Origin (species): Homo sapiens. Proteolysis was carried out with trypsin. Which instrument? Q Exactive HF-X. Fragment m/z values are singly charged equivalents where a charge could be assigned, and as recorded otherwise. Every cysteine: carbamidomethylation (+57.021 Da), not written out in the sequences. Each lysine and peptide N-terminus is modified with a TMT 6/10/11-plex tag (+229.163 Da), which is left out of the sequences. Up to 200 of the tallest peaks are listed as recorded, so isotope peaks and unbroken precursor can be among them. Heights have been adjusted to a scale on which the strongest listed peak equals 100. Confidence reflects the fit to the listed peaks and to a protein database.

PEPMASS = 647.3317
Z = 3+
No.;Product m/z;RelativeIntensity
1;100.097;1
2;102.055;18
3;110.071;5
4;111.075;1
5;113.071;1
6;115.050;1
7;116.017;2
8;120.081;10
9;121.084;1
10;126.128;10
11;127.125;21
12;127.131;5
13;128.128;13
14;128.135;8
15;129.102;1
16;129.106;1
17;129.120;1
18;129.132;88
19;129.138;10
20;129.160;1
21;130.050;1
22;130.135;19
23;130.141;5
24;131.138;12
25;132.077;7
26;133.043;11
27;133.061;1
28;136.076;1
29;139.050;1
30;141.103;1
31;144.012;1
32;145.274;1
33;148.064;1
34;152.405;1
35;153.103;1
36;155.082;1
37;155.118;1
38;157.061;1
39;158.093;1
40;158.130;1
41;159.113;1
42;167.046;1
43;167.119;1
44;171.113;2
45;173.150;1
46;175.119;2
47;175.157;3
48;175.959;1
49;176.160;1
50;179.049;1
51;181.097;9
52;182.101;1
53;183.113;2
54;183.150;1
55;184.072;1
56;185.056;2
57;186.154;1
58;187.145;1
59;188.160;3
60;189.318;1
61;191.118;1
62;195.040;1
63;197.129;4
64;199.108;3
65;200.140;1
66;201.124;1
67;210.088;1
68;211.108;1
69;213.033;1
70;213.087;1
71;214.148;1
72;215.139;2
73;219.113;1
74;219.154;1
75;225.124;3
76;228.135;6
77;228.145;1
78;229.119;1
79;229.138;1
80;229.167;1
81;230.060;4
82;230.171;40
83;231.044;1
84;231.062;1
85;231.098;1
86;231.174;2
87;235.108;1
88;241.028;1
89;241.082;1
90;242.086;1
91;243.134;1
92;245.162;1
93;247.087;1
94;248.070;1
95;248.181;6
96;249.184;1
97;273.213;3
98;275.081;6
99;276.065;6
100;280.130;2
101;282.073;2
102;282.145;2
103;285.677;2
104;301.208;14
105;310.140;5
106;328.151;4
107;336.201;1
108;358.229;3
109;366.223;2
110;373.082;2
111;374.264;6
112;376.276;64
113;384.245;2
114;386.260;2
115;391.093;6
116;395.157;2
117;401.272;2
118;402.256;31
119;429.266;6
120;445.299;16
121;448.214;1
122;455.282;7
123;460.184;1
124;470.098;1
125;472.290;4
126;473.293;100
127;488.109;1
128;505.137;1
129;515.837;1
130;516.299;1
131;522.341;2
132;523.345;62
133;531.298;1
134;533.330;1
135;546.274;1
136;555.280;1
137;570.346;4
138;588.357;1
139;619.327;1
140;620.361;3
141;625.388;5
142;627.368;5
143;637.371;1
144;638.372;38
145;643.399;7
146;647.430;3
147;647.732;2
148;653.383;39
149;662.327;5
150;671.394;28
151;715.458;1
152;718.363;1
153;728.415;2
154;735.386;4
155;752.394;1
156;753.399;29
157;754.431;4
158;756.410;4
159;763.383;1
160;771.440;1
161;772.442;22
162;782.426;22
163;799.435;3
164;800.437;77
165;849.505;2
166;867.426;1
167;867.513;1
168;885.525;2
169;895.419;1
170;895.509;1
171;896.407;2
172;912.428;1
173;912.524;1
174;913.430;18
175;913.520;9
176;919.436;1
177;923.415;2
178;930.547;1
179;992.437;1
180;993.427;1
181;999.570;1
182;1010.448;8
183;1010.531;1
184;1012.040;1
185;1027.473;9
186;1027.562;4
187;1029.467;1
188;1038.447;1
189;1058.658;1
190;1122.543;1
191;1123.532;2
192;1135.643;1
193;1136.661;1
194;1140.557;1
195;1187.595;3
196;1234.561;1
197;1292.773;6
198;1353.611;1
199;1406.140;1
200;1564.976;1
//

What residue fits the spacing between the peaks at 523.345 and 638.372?
The residue matching the gap of 115.027 is aspartate (D), residue mass 115.027.

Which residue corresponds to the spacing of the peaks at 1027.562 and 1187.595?
The two peaks differ by 160.033; this matches cysteine (C) with carbamidomethylation, residue mass 160.031.

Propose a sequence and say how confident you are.
ATAPTELNCDDFK
Match confidence: very strong, 99%
Also possible: nothing close

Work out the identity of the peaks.
473.293 b_3+, 129.132 reporter, 800.437 b_6+, 376.276 y_1+, 523.345 y_2+, 230.171 tag ion, 653.383 b_5-H2O+, 638.372 y_3+, 402.256 b_2+, 753.399 y_4+, 671.394 b_5+, 782.426 b_6-H2O+, 772.442 a_6+, 127.125 reporter, 130.135 reporter, 102.055 E immonium, 913.430 y_5+, 445.299 a_3+, 301.208 b_1+, 128.128 reporter, 131.138 reporter, 133.043 C(cam) immonium, 126.128 reporter, 129.138 reporter, 120.081 F immonium, 181.097 PT-H2O internal, 1027.473 y_6+, 913.520 b_7+, 128.135 reporter, 1010.448 y_6-NH3+, 643.399 a_5+, 455.282 b_3-H2O+, 391.093 CDD internal, 374.264 a_2+, 228.135 LN internal, 275.081 NC internal, 276.065 CD internal, 127.131 reporter, 310.140 PTE-H2O internal, 130.141 reporter, 1027.562 b_8+, 570.346 b_4+, 735.386 y_4-H2O+, 328.151 PTE internal, 273.213 a_1+, 225.124 EL-H2O internal, 1187.595 b_9+, 620.361 y_3-H2O+, 199.108 PT internal, 885.525 a_7+, 215.139 EL-CO internal, 171.113 PT-CO internal, 384.245 b_2-H2O+, 1123.532 y_7-NH3+, 896.407 y_5-NH3+, 248.070 CD-CO internal, 505.137 NCDD internal, 247.087 NC-CO internal, 1140.557 y_7+, 895.419 y_5-H2O+, 231.098 TE internal, 448.214 y_5-H2O++, 231.062 DD internal, 213.087 TE-H2O internal, 999.570 a_8+, 1010.531 b_8-NH3+, 243.134 EL internal, 200.140 LN-CO internal, 555.280 PTELN internal, 895.509 b_7-H2O+, 229.138 LN internal isotope, 121.084 F immonium isotope, 1353.611 y_9-NH3+, 1122.543 y_7-H2O+, 182.101 PT-H2O internal isotope

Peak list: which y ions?
y1, y2, y3, y4, y5, y6 and y7.